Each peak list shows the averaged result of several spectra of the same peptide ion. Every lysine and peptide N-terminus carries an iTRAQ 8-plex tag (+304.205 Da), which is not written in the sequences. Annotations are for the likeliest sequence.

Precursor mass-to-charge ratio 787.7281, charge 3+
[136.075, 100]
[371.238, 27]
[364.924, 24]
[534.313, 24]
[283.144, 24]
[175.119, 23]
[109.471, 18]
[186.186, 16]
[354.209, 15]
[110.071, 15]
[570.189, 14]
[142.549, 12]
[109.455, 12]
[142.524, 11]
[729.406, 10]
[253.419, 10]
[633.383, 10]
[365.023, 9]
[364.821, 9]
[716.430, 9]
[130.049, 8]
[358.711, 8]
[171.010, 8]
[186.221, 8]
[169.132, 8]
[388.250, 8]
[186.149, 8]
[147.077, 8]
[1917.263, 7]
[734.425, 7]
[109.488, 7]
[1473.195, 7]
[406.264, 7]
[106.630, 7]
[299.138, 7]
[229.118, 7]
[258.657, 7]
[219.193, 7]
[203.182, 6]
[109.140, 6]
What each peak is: imm(Y) 136.075, y1+ 175.119, internal-VE 229.118, y3-NH3+ 354.209, y3+ 371.238, b1+ 406.264, b2+ 534.313, b3+ 633.383, b4-H2O+ 716.430, y7+ 729.406, b4+ 734.425
Assignment: TQVTVEYYNDN[Deamidated]GAMVPVR (prob. 80%); alternatively TQVTVEYYN[Deamidated]DNGAMVPVR (prob. 10%)
Positional isomers that this scan does not fully resolve.
Protein: S-adenosylmethionine synthase 2 (SAM2, P17562)
Location: 170-187
Taxon: Arabidopsis thaliana

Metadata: Organism: Arabidopsis thaliana. Fragmentation used: HCD.